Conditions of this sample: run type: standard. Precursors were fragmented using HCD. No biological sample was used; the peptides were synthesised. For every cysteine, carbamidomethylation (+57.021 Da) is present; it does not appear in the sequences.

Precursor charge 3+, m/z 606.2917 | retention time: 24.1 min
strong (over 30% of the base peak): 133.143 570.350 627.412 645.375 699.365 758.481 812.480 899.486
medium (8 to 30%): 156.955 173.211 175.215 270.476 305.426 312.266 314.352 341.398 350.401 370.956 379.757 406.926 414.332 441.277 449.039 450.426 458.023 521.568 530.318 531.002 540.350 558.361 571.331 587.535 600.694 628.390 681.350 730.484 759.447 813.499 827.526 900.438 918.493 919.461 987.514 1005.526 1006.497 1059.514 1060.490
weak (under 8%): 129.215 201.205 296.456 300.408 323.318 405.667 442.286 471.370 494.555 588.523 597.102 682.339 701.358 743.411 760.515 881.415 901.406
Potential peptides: {"RLSNSSLCSIEEEHR": "60%", "other": "40%"}
Interpreted peaks:
y_7-18: 881.415
b_8-18: 900.438
b_8-17: 901.406